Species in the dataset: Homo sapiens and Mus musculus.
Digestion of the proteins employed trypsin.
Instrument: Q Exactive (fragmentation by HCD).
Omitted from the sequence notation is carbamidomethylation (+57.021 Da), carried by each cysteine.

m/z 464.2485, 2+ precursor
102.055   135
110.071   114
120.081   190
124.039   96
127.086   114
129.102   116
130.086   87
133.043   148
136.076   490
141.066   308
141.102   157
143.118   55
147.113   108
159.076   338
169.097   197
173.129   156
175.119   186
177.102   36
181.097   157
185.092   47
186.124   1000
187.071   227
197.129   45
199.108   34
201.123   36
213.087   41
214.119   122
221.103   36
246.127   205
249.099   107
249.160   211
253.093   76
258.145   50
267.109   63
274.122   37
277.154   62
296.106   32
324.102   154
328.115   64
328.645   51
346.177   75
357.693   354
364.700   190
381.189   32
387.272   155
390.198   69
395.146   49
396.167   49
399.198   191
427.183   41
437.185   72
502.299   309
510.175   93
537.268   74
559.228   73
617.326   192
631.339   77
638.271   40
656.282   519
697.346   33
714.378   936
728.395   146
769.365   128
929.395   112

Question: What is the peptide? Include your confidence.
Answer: NVPDDVLR, confident, 99%

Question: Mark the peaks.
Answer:
- y(1) +R, 175.119
- y(3) +VL, 387.272
- y(4) +D, 502.299
- y(5) +D, 617.326
- y(6) +P, 714.378
- y(6)++, 357.693
- b(2) +NV, 214.119
- y(6)-NH3, 697.346
- a(2), 186.124
- int PDD, 328.115
- int VPDD, 427.183
Another precursor seems to contribute: GELYCLPCHDK/3 at m/z 464.54, with y(1) 147.113, b(2) 187.071, y(3) 399.198, y(4) 559.228, y(5) 656.282, y(6) 769.365, y(7) 929.395